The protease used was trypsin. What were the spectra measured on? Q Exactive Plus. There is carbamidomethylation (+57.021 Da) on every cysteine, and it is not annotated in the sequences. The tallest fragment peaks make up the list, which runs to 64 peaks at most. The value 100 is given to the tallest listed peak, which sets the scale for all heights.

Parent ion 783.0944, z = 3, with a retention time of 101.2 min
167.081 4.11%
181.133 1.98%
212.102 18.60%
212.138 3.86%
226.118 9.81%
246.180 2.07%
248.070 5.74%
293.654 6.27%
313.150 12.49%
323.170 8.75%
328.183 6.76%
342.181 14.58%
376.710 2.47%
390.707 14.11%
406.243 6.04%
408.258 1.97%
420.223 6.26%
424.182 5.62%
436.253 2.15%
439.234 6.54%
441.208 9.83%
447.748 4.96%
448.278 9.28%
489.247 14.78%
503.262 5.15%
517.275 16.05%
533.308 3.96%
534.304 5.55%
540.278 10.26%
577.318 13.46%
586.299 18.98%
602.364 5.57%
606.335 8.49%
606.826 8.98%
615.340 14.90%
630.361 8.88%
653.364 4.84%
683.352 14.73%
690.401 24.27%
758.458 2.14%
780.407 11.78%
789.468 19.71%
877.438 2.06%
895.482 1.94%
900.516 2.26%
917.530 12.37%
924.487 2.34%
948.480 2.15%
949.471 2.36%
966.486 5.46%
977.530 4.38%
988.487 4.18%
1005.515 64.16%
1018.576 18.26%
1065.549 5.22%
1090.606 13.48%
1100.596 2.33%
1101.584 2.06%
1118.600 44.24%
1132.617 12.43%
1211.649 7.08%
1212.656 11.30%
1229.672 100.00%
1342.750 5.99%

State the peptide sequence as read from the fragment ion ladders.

The precursor ion (m/z 783.0944, charge 3+) has a neutral mass of 2346.261 Da.

y series, C-terminal residue first, counted from water plus a proton (19.018):
y2 246.180: +227.162 = a gap that could be K + V
y4 448.278: +202.098 = tentatively T + T
y5 577.318: +129.040 = E
y6 690.401: +113.083 = L/I
y7 789.468: +99.067 = V
y8 917.530: +128.062 = Q
y9 1018.576: +101.046 = T
y10 1132.617: +114.041 = N
y11 1229.672: +97.055 = P
y12 1342.750: +113.078 = L/I
Going from the last y ion to the whole peptide (MH+): 1004.52 = residues not identified by this step

b ladder as read from the N-terminus, with a proton (1.007) as the base:
b 489.247: +488.240 = residues not identified by this step
b 586.299: +97.052 = P
b 683.352: +97.053 = P
b 780.407: +97.055 = P
b 1005.515: +225.108 = a gap that could be P + Q
b 1118.600: +113.085 = L/I

These steps get as far as [488.240]PPP[225.108]LPNTQVLE[202.098][227.162], leaving the gaps open. Mass does not tell L from I, so L stands for either.

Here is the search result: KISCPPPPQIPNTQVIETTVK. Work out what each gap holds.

The gap of 488.240 is KISC(+57.02), calculated 488.242.
The gap of 225.108 is PQ, calculated 225.111.
The gap of 202.098 is TT, calculated 202.095.
The gap of 227.162 is VK, calculated 227.163.
Its calculated mass is 2346.262 Da, and the precursor gives 2346.261.

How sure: 0.99
Fragment annotation:
PN internal 212.102
PQ internal 226.118
y2+ 246.180
SC internal 248.070
b5++ 293.654
PNT internal 313.150
PPQ internal 323.170
b6++ 342.181
b7++ 390.707
PPPQ internal 420.223
PPQI internal 436.253
b8++ 439.234
PNTQ internal 441.208
y4+ 448.278
b4+ 489.247
b9++ 503.262
PPPPQ internal 517.275
PPPQI internal 533.308
PNTQV internal 540.278
y5+ 577.318
b5+ 586.299
y11-H2O++ 606.335
y11-NH3++ 606.826
y11++ 615.340
PPPPQI internal 630.361
PNTQVI internal 653.364
b6+ 683.352
y6+ 690.401
b7+ 780.407
y7+ 789.468
y8+ 917.530
b9-NH3+ 988.487
b9+ 1005.515
y9+ 1018.576
a10+ 1090.606
b10-H2O+ 1100.596
b10-NH3+ 1101.584
b10+ 1118.600
y10+ 1132.617
y11-NH3+ 1212.656
y11+ 1229.672
y12+ 1342.750